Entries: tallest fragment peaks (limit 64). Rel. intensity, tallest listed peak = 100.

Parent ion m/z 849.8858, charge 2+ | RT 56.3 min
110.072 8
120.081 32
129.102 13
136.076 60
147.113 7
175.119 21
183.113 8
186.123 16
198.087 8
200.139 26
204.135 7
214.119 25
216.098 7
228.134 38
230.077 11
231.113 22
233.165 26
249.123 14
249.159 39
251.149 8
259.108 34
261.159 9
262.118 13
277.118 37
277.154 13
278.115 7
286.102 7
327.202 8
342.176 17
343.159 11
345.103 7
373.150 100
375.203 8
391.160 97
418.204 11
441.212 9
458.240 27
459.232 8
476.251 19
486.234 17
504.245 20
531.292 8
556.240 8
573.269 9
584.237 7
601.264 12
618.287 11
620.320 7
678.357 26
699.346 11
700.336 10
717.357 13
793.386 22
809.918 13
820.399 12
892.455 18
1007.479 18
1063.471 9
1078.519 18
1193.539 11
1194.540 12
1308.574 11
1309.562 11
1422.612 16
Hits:
* IYNDDADVDFINER | 0.99
Elemental formula: C73H107N19O28 | Monoisotopic mass: 1697.7533 Da | Precursor mass error: +2.2 ppm | Backbone bonds with an ion: 11 of 13 | Neutral mass: 1697.757 Da | Residues the ladder does not order: I1-Y2, N12-E13
Peak annotations:
175.119,y1
418.204,y3
531.292,y4
678.357,y5
793.386,y6
892.455,y7
1007.479,y8
504.245,y8++
1078.519,y9
1193.539,y10
1308.574,y11
1422.612,y12
277.154,b2
249.159,a2
345.103,int(NDD)
375.203,int(FIN)
120.081,immonium F
136.076,immonium Y
1194.540,y10 13C

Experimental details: In terms of species, the sample is from Drosophila melanogaster. Peptides were produced with trypsin as the protease. Spectra were recorded on Q Exactive using HCD fragmentation.